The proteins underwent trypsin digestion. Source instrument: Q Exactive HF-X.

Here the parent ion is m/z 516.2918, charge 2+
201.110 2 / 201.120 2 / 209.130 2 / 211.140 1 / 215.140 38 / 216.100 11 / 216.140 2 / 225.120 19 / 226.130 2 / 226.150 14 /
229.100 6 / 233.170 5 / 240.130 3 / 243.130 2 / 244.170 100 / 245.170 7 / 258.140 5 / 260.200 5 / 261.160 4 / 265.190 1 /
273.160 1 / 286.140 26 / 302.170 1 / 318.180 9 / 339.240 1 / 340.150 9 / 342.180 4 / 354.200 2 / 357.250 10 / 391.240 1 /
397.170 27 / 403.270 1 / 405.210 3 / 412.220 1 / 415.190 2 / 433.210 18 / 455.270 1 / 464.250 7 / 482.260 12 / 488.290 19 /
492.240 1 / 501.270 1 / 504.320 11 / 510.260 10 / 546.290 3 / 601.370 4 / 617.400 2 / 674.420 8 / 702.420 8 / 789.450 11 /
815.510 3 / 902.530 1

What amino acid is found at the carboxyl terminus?
K, lysine.

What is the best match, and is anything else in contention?
ELDGLFIPK
ID confidence: confident
Also possible: none

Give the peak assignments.
244.170 [y2]; 357.250 [y3]; 504.320 [y4]; 617.400 [y5]; 674.420 [y6]; 789.450 [y7]; 902.530 [y8]; 243.130 [b2]; 415.190 [b4]; 339.240 [y3-H2O]; 225.120 [b2-H2O]; 340.150 [b3-H2O]; 397.170 [b4-H2O]; 510.260 [b5-H2O]; 215.140 [a2]; 261.160 [int(LF)]; 286.140 [int(LDG)]; 318.180 [int(GLF)]; 433.210 [int(DGLF)]

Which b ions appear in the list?
b2 and b4.